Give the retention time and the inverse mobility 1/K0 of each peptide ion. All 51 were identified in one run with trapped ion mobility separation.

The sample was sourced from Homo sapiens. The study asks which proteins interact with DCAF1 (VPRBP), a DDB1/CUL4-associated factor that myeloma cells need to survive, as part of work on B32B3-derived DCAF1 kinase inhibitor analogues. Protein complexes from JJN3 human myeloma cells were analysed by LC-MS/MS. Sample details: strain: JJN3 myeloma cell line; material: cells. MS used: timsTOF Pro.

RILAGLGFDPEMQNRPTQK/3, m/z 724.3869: 69.3 min, 1/K0 0.940
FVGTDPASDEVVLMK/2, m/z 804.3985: 82.1 min, 1/K0 1.025
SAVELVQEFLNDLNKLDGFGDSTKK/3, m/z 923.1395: 117.7 min, 1/K0 1.116
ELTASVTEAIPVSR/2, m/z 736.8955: 75.0 min, 1/K0 0.990
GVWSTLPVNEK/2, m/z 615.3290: 70.3 min, 1/K0 0.938
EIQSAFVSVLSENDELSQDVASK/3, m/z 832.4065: 99.7 min, 1/K0 0.963
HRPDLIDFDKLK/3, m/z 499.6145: 60.2 min, 1/K0 0.817
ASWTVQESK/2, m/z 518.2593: 39.3 min, 1/K0 0.820
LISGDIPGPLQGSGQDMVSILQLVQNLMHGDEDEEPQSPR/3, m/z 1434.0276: 118.8 min, 1/K0 1.214
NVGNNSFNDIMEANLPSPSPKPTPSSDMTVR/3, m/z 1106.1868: 89.8 min, 1/K0 1.047
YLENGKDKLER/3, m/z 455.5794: 32.7 min, 1/K0 0.759
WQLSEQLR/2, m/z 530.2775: 65.9 min, 1/K0 0.856
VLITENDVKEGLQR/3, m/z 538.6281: 63.1 min, 1/K0 0.811
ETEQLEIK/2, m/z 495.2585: 42.2 min, 1/K0 0.819
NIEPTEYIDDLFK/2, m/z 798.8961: 104.5 min, 1/K0 1.030
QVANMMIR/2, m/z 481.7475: 48.2 min, 1/K0 0.818
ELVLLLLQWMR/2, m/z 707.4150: 117.5 min, 1/K0 0.990
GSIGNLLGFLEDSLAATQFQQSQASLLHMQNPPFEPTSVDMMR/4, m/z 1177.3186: 118.7 min, 1/K0 1.218
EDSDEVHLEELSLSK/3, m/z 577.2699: 71.6 min, 1/K0 0.811
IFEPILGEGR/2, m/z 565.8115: 76.7 min, 1/K0 0.875
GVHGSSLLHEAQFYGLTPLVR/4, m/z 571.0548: 90.3 min, 1/K0 0.860
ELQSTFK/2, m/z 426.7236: 37.6 min, 1/K0 0.758
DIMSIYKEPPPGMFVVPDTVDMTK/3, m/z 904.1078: 105.2 min, 1/K0 0.985
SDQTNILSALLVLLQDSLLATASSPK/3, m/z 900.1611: 119.3 min, 1/K0 1.153
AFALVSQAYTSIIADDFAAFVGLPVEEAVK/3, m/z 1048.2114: 119.0 min, 1/K0 1.133
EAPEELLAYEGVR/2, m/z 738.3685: 83.1 min, 1/K0 0.993
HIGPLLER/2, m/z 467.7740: 42.2 min, 1/K0 0.803
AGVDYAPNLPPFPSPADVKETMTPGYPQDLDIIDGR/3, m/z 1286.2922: 107.2 min, 1/K0 1.169
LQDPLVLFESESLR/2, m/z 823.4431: 105.4 min, 1/K0 1.059
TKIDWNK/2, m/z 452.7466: 32.7 min, 1/K0 0.782
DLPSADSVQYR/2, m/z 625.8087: 57.8 min, 1/K0 0.907
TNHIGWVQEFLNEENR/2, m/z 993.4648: 91.2 min, 1/K0 1.133
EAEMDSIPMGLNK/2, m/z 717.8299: 73.2 min, 1/K0 0.988
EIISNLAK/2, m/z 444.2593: 48.4 min, 1/K0 0.792
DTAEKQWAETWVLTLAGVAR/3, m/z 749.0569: 111.1 min, 1/K0 1.003
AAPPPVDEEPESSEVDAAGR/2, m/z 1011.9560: 57.9 min, 1/K0 1.114
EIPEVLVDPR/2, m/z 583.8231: 74.4 min, 1/K0 0.921
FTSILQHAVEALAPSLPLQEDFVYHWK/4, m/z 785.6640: 112.0 min, 1/K0 0.998
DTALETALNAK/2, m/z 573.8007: 63.2 min, 1/K0 0.897
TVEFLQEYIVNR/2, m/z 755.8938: 91.7 min, 1/K0 1.015
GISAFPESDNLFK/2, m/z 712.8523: 88.9 min, 1/K0 0.969
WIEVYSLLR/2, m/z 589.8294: 98.9 min, 1/K0 0.901
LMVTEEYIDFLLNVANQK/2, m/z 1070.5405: 115.7 min, 1/K0 1.232
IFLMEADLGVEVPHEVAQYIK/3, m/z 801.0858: 107.1 min, 1/K0 1.077
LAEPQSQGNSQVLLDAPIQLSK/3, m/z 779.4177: 89.8 min, 1/K0 1.005
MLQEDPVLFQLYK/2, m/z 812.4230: 98.2 min, 1/K0 1.052
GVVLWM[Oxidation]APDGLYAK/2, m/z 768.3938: 91.5 min, 1/K0 0.975
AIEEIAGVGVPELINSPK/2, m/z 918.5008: 95.8 min, 1/K0 1.116
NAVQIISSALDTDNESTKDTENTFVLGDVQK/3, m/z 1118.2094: 100.1 min, 1/K0 1.110
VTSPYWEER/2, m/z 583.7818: 52.9 min, 1/K0 0.863
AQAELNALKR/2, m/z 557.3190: 37.2 min, 1/K0 0.894